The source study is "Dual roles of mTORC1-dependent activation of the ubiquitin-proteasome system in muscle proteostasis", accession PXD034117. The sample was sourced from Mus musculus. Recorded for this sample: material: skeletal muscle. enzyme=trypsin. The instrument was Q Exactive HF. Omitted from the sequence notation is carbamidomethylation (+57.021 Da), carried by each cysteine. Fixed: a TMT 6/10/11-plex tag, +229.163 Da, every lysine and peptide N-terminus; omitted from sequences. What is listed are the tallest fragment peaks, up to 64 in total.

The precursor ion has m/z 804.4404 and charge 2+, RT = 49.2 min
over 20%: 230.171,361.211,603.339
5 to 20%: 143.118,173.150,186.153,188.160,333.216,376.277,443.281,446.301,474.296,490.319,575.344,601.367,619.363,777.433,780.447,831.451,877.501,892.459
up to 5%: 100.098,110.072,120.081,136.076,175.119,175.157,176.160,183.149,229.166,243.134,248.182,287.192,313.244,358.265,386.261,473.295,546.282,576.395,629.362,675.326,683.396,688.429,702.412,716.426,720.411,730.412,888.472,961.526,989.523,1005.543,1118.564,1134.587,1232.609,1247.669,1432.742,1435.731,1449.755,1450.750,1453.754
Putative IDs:
1. MIELDGTENK (90%)
2. MLELDGTENK (5%)
Mods: only the fixed ones; Monoisotopic mass: 1606.8642 Da; Precursor mass error: +1.3 ppm; Intensity explained: 73%; Bonds covered: 9 of 9; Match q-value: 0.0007; Order not fixed by the main ion series: none
Assignments for the first candidate: y(1) (376.277), y(2) (490.319), y(3) (619.363), y(4) (720.411), y(5) (777.433), y(6) (892.459), y(7) (1005.543), y(8) (1134.587), y(9) (1247.669), b(1) (361.211), b(2) (474.296), b(3) (603.339), b(4) (716.426), b(5) (831.451), b(6) (888.472), b(7) (989.523), b(8) (1118.564), b(9) (1232.609), y(1)-H2O (358.265), y(2)-NH3 (473.295), a(1) (333.216), a(2) (446.301), a(3) (575.344), a(4) (688.429), a(7) (961.526), int IE (243.134), whole tag (230.171)